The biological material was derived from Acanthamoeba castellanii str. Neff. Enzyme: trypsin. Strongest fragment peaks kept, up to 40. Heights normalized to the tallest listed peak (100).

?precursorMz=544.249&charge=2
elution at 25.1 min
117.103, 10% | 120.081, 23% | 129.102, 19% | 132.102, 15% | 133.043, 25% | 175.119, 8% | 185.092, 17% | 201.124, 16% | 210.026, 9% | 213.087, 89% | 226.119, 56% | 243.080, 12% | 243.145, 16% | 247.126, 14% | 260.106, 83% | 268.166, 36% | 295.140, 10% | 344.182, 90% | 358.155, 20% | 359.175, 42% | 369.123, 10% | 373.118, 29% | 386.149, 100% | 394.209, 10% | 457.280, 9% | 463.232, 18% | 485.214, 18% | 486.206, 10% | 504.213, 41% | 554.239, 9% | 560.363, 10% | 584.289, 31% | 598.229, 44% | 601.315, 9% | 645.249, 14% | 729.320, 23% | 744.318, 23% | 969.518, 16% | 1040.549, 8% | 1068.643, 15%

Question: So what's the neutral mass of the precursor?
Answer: It is 1086.483 Da, since (m/z − 1.00728) × 2 gives that value.

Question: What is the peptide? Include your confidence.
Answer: VC[Carbamidomethyl]VPQC[Carbamidomethyl]PDI
How sure: very strong, 99%

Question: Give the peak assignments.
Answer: 386.149 [int PQC[Carbamidomethyl]], 344.182 [y3], 260.106 [b2], 598.229 [int PQC[Carbamidomethyl]PD], 359.175 [b3], 504.213 [y4], 584.289 [b5], 373.118 [int C[Carbamidomethyl]PD], 133.043 [imm(C(cam))], 744.318 [b6], 729.320 [y6], 132.102 [y1], 247.126 [y2], 486.206 [y4-H2O]

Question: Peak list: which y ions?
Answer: y1, y2, y3, y4 and y6.

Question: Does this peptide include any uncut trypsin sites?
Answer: No, none.

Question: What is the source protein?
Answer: Uncharacterized protein (ACA1_083920, L8GYL6), residues 89 to 97.

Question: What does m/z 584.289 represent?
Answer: m/z 584.289 corresponds to b5, i.e. the first 5 residues (VCVPQ), charge 1+.